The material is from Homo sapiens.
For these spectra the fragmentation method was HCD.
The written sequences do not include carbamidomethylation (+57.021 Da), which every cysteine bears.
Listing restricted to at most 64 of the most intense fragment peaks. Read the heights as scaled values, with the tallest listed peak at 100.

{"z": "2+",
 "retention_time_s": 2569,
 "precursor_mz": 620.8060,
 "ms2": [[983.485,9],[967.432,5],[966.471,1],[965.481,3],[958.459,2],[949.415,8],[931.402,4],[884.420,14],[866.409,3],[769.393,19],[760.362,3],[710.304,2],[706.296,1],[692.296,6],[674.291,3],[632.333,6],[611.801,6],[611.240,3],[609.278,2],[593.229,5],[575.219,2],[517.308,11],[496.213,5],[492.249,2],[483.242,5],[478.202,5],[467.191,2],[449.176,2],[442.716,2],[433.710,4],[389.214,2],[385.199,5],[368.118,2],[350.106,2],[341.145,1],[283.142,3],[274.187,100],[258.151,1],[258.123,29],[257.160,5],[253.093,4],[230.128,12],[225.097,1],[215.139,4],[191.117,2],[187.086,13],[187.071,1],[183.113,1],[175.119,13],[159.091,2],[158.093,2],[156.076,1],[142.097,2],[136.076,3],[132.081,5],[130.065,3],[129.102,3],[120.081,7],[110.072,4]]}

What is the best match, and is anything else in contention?
AWVN[Deamidated]HDKDVR (prob. 0.99)

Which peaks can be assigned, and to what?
{"175.119": "y1", "274.187": "y2", "389.214": "y3", "517.308": "y4", "632.333": "y5", "769.393": "y6", "385.199": "y6^2", "884.420": "y7", "442.716": "y7^2", "983.485": "y8", "492.249": "y8^2", "258.123": "b2", "609.278": "b5", "967.432": "b8", "158.093": "y1-NH3", "257.160": "y2-NH3", "866.409": "y7-H2O", "433.710": "y7-H2O^2", "965.481": "y8-H2O", "966.471": "y8-NH3", "483.242": "y8-H2O^2", "706.296": "b6-H2O", "949.415": "b8-H2O", "230.128": "a2", "611.801": "parent-H2O^2", "225.097": "internal N[Deamidated]H-CO", "253.093": "internal N[Deamidated]H", "368.118": "internal N[Deamidated]HD", "467.191": "internal VN[Deamidated]HD", "496.213": "internal N[Deamidated]HDK", "110.072": "Imm-H", "159.091": "Imm-W"}

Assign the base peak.
m/z 274.187 = y2; the last 2 residues (VR), charge 1+.

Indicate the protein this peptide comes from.
Kelch-like protein 2 (KLHL2, O95198), residues 225 to 234.